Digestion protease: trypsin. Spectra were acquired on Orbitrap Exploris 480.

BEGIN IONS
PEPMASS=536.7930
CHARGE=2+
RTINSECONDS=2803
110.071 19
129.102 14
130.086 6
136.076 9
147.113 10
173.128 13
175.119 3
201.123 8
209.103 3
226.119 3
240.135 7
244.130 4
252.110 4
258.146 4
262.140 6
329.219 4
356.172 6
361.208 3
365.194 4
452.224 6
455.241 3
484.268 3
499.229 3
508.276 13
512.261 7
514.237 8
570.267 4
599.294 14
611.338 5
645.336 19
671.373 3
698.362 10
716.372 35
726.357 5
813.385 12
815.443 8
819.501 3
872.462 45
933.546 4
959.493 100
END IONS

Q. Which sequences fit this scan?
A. ISGVAHFVDK [0.99]

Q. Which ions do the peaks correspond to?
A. 147.11 is y1 +K, 262.14 is y2 +D, 361.21 is y3 +V, 508.28 is y4 +F, 645.34 is y5 +H, 716.37 is y6 +A, 815.44 is y7 +V, 872.46 is y8 +G, 959.49 is y9 +S, 201.12 is b2 +IS, 258.15 is b3 +G, 129.10 is y1-H2O, 130.09 is y1-NH3, 244.13 is y2-H2O, 698.36 is y6-H2O, 240.14 is b3-H2O, 173.13 is a2, 209.10 is int(AH), 356.17 is int(AHF), 365.19 is int(GVAH), 455.24 is int(VAHF), 499.23 is int(HFVD), 110.07 is H immonium

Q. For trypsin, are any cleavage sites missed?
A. No site was missed.